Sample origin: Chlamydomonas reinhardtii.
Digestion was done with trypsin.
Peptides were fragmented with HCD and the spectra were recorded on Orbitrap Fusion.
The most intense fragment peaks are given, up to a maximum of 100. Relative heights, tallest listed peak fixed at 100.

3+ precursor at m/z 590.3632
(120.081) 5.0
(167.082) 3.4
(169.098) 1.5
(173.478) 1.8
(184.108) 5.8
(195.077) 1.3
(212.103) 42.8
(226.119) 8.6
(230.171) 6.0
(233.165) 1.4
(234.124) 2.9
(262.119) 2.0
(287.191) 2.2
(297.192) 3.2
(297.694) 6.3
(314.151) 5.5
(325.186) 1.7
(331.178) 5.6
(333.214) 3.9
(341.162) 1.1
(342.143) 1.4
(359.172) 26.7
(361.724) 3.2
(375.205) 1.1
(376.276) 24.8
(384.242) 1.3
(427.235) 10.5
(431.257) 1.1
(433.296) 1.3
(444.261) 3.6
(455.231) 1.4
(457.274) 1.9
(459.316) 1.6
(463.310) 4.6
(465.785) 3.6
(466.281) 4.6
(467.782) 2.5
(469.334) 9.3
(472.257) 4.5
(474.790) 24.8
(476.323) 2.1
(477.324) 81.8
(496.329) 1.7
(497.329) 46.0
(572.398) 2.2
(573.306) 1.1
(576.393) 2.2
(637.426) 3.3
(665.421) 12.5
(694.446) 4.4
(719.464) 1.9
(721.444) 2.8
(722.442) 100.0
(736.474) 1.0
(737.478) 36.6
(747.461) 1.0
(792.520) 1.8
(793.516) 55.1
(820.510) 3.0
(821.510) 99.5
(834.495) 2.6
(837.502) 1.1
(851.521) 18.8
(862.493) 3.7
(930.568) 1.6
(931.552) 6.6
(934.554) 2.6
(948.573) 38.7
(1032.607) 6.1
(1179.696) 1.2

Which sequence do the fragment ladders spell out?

Precursor m/z = 590.3632, charge = 3+, neutral mass = 1768.068 Da.

y ions, from the C-terminus, starting at water plus a proton (19.018):
y1 376.276: +357.258 = K(+229.16)
y2 477.324: +101.048 = T
y4 737.478: +260.154 = a gap that could be F + L/I
y5 851.521: +114.043 = N
y6 948.573: +97.052 = P
The gap from the last y ion to the whole peptide (MH+) is 820.50, which corresponds to an unresolved gap

b series from the N-terminal end, starting value H+ (1.007):
b1 287.191: +286.184 = G with the terminal +229.16
b2 384.242: +97.051 = P
b3 497.329: +113.087 = L/I
b5 665.421: +168.092 = a gap that could be A + P
b6 722.442: +57.021 = G
b7 821.510: +99.068 = V
b9 1032.607: +211.097 = a gap that could be N + P

Sequence with mass gaps: [+229.1629]-GPL<gap 168.092>GVPN<gap 260.154>TK[+229.1629]. Any L could be I.

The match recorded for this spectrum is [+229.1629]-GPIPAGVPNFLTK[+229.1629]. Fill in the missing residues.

PA accounts for the 168.092 gap (calc. 168.090).
FL accounts for the 260.154 gap (calc. 260.152).
Its calculated mass is 1768.065 Da, and the precursor gives 1768.068.

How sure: high, 99%
Marked peaks: 376.276: y1 +K[+229.1629] | 477.324: y2 +T | 737.478: y4 +FL | 851.521: y5 +N | 948.573: y6 +P | 474.790: y6^2 | 287.191: b1 +[+229.1629]-G | 384.242: b2 +P | 497.329: b3 +I | 665.421: b5 +PA | 722.442: b6 +G | 821.510: b7 +V | 1032.607: b9 +PN | 459.316: y2-18 | 572.398: y3-18 | 719.464: y4-18 | 834.495: y5-17 | 930.568: y6-18 | 931.552: y6-17 | 465.785: y6-18^2 | 466.281: y6-17^2 | 469.334: a3 | 637.426: a5 | 694.446: a6 | 793.516: a7 | 169.098: int(PA) | 184.108: int(PN-28) | 212.103: int(PN) | 226.119: int(PAG) | 234.124: int(NF-28) | 262.119: int(NF) | 325.186: int(PAGV) | 359.172: int(PNF) | 375.205: int(NFL) | 472.257: int(PNFL) | 573.306: int(PNFLT) | 120.081: immonium F | 230.171: tag ion